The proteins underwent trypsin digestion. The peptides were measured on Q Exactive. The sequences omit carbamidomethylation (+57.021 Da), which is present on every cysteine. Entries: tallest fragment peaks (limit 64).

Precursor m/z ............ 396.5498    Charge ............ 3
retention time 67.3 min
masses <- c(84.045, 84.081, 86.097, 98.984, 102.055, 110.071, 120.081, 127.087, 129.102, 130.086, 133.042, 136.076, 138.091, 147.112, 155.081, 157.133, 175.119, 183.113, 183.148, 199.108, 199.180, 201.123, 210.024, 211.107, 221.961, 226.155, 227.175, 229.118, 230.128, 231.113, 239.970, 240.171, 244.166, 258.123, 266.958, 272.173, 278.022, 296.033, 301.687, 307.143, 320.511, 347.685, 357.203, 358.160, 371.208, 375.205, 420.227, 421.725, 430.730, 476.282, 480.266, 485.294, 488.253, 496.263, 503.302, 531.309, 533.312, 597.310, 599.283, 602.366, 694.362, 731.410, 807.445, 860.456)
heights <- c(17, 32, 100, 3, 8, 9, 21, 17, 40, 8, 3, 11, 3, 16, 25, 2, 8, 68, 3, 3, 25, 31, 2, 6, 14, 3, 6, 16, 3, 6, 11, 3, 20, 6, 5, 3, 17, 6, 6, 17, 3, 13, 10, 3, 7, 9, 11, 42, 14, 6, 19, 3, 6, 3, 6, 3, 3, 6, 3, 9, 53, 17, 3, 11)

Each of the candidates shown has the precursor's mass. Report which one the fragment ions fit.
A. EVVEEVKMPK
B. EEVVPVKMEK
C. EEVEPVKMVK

Option A.

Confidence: confident
Annotation:
84.045: imm. E-H2O
84.081: imm. K-NH3
102.055: a1
129.102: y1-H2O
130.086: y1-NH3
147.112: y1
201.123: a2
211.107: b2-H2O
226.155: y2-H2O
229.118: b2
244.166: y2
301.687: y5++
320.511: y8+++
357.203: y6-H2O++
358.160: internal VEE
375.205: y3
421.725: y7-H2O++
430.730: y7++
480.266: y8++
488.253: internal EVKM
503.302: y4
602.366: y5
731.410: y6
860.456: y7